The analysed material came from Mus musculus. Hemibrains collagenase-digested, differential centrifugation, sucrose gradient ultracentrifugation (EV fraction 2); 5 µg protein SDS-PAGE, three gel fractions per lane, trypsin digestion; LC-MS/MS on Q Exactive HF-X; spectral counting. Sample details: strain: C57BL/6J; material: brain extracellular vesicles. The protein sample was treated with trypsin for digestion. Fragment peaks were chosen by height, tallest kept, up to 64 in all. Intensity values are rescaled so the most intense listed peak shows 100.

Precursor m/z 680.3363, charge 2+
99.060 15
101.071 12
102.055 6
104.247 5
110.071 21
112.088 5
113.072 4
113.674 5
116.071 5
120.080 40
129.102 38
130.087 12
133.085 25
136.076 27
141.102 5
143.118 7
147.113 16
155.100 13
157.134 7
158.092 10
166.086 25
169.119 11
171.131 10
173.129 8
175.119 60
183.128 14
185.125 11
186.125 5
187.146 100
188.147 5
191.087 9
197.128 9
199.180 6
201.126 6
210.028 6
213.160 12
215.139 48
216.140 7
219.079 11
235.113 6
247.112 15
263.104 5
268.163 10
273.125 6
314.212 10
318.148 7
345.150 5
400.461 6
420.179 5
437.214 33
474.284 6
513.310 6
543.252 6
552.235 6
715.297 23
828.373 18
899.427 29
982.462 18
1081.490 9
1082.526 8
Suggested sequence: TLVM[Oxidation]AIYDFDR - 99%
Calculated monoisotopic mass: 1358.6540 Da | Precursor error: +2.9 ppm | Matched intensity: 57% | Bond coverage: 8 of 10 | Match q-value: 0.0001 | Neutral mass: 1358.658 Da | Residues whose order the peaks leave open: T1-L2, F9-D10
Peaks accounted for: 175.119 -> y1; 437.214 -> y3; 552.235 -> y4; 715.297 -> y5; 828.373 -> y6; 899.427 -> y7; 215.139 -> b2; 314.212 -> b3; 158.092 -> y1-NH3; 273.125 -> y2-NH3; 982.462 -> y8-CH4SO; 197.128 -> b2-H2O; 187.146 -> a2; 191.087 -> internal M[Oxidation]A-CO; 213.160 -> internal LV; 219.079 -> internal M[Oxidation]A; 247.112 -> internal VM[Oxidation]; 263.104 -> internal DF; 318.148 -> internal VM[Oxidation]A; 112.088 -> immonium R-NH3; 120.080 -> immonium F; 136.076 -> immonium Y